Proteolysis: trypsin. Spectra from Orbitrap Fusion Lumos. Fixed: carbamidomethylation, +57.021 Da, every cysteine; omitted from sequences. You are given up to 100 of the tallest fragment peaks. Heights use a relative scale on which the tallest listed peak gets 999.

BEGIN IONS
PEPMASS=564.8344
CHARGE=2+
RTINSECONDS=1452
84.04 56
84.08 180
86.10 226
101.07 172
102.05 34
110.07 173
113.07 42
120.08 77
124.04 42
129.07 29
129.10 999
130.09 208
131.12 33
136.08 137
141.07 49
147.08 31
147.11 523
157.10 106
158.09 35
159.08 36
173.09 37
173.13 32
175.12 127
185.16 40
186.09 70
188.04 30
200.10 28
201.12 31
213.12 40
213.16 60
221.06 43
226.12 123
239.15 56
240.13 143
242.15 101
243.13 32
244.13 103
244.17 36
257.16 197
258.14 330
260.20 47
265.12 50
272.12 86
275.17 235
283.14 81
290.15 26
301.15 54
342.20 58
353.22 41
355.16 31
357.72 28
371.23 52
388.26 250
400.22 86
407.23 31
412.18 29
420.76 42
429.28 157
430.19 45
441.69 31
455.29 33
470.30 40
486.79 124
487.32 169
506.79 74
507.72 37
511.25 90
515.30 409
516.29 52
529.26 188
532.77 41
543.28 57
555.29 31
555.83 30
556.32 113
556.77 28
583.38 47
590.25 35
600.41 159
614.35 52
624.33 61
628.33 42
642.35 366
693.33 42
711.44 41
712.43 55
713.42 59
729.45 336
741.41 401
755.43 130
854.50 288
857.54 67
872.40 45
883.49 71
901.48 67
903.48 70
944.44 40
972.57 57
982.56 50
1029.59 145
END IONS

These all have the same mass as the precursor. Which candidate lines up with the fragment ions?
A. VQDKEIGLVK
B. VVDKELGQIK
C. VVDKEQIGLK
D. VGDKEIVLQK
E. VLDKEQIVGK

D - VGDKEIVLQK. b and y ions matched: 5 for A, 7 for B, 5 for C, 20 for D and 5 for E.

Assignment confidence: high, 99%
Annotated peaks: 84.04 [imm. E-H2O], 84.08 [imm. K-NH3], 86.10 [imm. L/I], 101.07 [imm. Q], 102.05 [imm. E], 129.10 [a2], 130.09 [y1-NH3], 147.11 [y1], 157.10 [b2], 185.16 [int(IV-CO)], 213.16 [int(IV)], 242.15 [int(LQ)], 243.13 [int(EI)], 244.13 [a3], 257.16 [y2-H2O], 258.14 [y2-NH3], 272.12 [b3], 275.17 [y2], 301.15 [int(GDK)], 342.20 [int(EIV)], 371.23 [y3-NH3], 388.26 [y3], 400.22 [b4], 420.76 [y7-NH3++], 429.28 [y7++], 430.19 [int(GDKE)], 455.29 [int(EIVL)], 470.30 [y4-NH3], 486.79 [y8++], 487.32 [y4], 506.79 [y9-NH3++], 511.25 [b5-H2O], 515.30 [y9++], 529.26 [b5], 555.83 [p-H2O++], 556.32 [p-NH3++], 583.38 [y5-NH3], 600.41 [y5], 614.35 [a6], 624.33 [b6-H2O], 642.35 [b6], 711.44 [y6-H2O], 712.43 [y6-NH3], 713.42 [a7], 729.45 [y6], 741.41 [b7], 854.50 [b8], 857.54 [y7], 972.57 [y8], 982.56 [b9], 1029.59 [y9]